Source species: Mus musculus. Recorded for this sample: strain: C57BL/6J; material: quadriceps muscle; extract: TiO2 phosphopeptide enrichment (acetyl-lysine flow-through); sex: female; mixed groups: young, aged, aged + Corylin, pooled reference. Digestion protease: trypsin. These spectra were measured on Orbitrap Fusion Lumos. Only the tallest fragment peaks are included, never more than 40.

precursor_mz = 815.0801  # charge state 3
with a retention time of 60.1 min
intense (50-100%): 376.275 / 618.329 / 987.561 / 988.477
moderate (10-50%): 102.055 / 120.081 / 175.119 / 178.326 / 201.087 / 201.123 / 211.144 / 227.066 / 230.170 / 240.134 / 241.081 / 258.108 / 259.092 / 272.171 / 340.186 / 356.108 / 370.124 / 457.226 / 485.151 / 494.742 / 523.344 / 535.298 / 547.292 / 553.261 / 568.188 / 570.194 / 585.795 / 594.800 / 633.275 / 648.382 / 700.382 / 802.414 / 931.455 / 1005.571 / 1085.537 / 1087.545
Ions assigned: 175.119 (y1), 272.171 (y2), 633.275 (y5), 494.742 (y8^2), 1085.537 (y9), 547.292 (b3), 618.329 (b4), 802.414 (b6), 931.455 (b7), 988.477 (b8), 1087.545 (b9), 535.298 (y5-H3PO4), 648.382 (y6-H3PO4), 987.561 (y9-H3PO4), 201.123 (int(VT)), 211.144 (int(PL)), 340.186 (int(PLE)), 102.055 (imm(E)), 230.170 (tag ion)
Putative peptide: (+229.16)-ETSAPSEGVTAVPLEIPPS(+79.97)PR, secure
Modifications: a TMT 6/10/11-plex tag on the N-terminus and phosphorylation on S19
Elemental formula: C101[13C]4H173N25[15N]O38P
Theoretical neutral mass: 2442.2246 Da
Matched intensity: 58%
Cleavages seen: 11 of 20
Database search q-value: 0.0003
Observed mass: 2442.218 Da
Stretches of unproven order: E1-S3, P5-S6, T10-V12, L14-I16, P17-S19